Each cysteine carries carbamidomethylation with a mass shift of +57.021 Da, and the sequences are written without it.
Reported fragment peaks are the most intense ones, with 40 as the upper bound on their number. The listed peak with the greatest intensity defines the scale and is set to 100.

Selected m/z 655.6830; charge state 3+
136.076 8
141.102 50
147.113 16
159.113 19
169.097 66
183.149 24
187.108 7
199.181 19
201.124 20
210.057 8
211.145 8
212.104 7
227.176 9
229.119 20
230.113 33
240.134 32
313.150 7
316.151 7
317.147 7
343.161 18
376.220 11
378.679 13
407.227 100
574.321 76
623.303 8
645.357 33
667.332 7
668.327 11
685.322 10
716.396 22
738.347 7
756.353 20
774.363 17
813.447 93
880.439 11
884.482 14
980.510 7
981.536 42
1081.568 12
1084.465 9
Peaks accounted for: 141.102 [internal AP-CO]; 147.113 [y1+]; 169.097 [internal AP]; 183.149 [internal PI-CO]; 201.124 [a2+]; 211.145 [internal PI]; 212.104 [internal TQ-H2O]; 229.119 [b2+]; 230.113 [internal TQ]; 240.134 [internal APA]; 316.151 [b3+]; 317.147 [internal STQ]; 376.220 [y3+]; 407.227 [y8++]; 574.321 [y5+]; 645.357 [y6+]; 685.322 [b7-H2O+]; 716.396 [y7+]; 756.353 [b8-H2O+]; 774.363 [b8+]; 813.447 [y8+]; 884.482 [y9+]; 981.536 [y10+]
Match: VESTQASAPIPAPAAPTTQK
Chance of being right: 0.99
Other possibilities: none found
Elemental formula: C85H141N23O30; Error: +2.9 ppm; Cleavages seen: 11 of 19; Taxon: Caenorhabditis elegans; Precursor neutral mass: 1964.027 Da; Residues the ladder does not order: V1-E2, T4-A8, P9-I10, P16-T17, T18-Q19

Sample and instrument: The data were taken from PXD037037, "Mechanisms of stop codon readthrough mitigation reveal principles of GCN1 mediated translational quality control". Organisms in this study: Caenorhabditis elegans and Homo sapiens. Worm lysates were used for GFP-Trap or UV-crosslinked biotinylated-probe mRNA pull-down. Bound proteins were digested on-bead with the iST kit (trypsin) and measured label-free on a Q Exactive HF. Proteolysis: trypsin. Measured on Q Exactive HF (HCD).